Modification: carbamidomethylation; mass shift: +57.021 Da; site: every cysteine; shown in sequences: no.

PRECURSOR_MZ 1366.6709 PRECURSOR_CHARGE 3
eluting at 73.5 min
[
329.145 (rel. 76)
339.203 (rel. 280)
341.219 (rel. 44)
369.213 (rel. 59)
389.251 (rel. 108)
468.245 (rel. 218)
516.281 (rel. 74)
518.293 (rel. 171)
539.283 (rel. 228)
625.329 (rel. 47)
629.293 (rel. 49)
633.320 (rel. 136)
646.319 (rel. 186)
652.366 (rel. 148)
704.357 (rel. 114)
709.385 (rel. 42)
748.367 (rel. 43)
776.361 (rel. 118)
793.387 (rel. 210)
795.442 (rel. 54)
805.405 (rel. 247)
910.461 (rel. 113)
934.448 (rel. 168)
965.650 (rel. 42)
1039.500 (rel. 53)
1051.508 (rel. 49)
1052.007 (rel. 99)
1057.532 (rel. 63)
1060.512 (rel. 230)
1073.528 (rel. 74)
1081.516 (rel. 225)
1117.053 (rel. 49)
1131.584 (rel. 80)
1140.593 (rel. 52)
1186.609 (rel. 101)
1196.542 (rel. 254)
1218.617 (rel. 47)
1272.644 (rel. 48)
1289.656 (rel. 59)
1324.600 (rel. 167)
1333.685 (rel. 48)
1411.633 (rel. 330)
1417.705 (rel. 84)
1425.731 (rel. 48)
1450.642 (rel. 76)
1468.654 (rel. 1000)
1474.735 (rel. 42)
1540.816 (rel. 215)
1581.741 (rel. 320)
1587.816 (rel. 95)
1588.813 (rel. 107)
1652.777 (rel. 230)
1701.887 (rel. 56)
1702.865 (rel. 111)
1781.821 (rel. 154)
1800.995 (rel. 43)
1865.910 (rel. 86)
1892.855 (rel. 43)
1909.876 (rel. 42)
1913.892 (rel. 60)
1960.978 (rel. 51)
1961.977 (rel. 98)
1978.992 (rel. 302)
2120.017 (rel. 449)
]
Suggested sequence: NYPTGIFPLQSAQGIDYLPLQEALGSQDFETADEITR
Chance of being right: 99%
Lower-ranked matches: none found
Mods: none | Formula: C183H277N45O62 | Precursor mass error: +0.1 ppm | Matched intensity: 85% | Bond coverage: 25 of 36 | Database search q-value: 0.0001 | Precursor neutral mass: 4096.991 Da | Stretches of unproven order: N1-I6, P8-Q10, D16-Y17, P19-L20, I35-R37
Peak identities: {"389.251": "y3", "518.293": "y4", "633.320": "y5", "704.357": "y6", "805.405": "y7", "934.448": "y8", "1081.516": "y9", "1196.542": "y10", "1324.600": "y11", "1411.633": "y12", "1468.654": "y13", "1581.741": "y14", "1652.777": "y15", "1781.821": "y16", "1909.876": "y17", "2120.017": "y19", "1060.512": "y19(2+)", "1117.053": "y20(2+)", "646.319": "b6", "793.387": "b7", "1131.584": "b10", "1218.617": "b11", "1289.656": "b12", "1417.705": "b13", "1474.735": "b14", "1587.816": "b15", "1865.910": "b17", "1978.992": "b18", "1450.642": "y13-18", "1892.855": "y17-17", "1051.508": "y19-18(2+)", "1052.007": "y19-17(2+)", "629.293": "b6-17", "776.361": "b7-17", "1960.978": "b18-18", "1961.977": "b18-17", "329.145": "internal-QEA", "339.203": "internal-PLQ", "369.213": "internal-PTGI", "468.245": "internal-PLQE", "516.281": "internal-PTGIF", "539.283": "internal-PLQEA", "625.329": "internal-PLQSAQ", "652.366": "internal-PLQEAL", "1588.813": "b15 isotope"}

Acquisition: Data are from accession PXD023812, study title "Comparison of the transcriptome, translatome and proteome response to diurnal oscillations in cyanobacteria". Species of origin: Synechocystis sp. PCC 6803 substr. GT-I. Enzyme used for proteolysis: trypsin. The peptide ions were fragmented by HCD; the mass spectrometer was Q Exactive HF.